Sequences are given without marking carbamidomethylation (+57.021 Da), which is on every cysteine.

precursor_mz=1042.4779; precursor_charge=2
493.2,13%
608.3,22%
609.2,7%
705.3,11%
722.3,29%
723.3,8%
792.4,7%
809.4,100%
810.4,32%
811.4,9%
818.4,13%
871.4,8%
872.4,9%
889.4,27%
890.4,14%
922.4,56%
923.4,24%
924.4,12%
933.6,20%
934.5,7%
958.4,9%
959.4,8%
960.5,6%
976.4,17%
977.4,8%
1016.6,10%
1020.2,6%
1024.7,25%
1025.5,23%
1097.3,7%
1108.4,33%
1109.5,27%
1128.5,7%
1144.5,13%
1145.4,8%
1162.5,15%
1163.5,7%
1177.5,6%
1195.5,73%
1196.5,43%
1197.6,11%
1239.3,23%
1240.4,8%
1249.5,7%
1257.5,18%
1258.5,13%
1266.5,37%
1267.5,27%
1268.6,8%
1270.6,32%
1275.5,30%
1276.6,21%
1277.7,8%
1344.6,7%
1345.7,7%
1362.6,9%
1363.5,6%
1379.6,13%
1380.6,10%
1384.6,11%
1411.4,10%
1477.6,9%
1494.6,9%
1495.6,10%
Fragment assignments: {"493.2": "y4", "608.3": "y5 +N[Deamidated]", "722.3": "y6 +N", "809.4": "y7 +S", "922.4": "y8 +L", "1108.4": "y9 +W", "1195.5": "y10 +S", "1266.5": "y11 +A", "1379.6": "y12 +L", "1494.6": "y13 +D", "933.6": "y16²⁺ +QDQ", "705.3": "b6", "818.4": "b7 +L", "889.4": "b8 +A", "976.4": "b9 +S", "1162.5": "b10 +W", "1275.5": "b11 +L", "1362.6": "b12 +S", "792.4": "y7-NH3", "1177.5": "y10-H2O", "1249.5": "y11-NH3", "871.4": "b8-H2O", "872.4": "b8-NH3", "958.4": "b9-H2O", "1144.5": "b10-H2O", "1257.5": "b11-H2O", "1344.6": "b12-H2O", "609.2": "y5 isotope", "723.3": "y6 isotope", "810.4": "y7 isotope", "890.4": "b8 isotope", "923.4": "y8 isotope", "977.4": "b9 isotope", "1109.5": "y9 isotope", "1163.5": "b10 isotope", "1196.5": "y10 isotope", "1267.5": "y11 isotope", "1276.6": "b11 isotope", "1363.5": "b12 isotope", "1380.6": "y12 isotope", "1495.6": "y13 isotope"}
Leading candidate: AFQDQDLASWLSNN[Deamidated]GNFR (high, 90%)
Molecular formula: C91H130N26O31
Monoisotopic mass: 2082.9395 Da
Precursor mass error: +0.8 ppm
Bond coverage: 11 of 17
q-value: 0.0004

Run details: Species: Magallana gigas. The protein sample was treated with trypsin for digestion. Fragment tolerance: 0.5 m/z.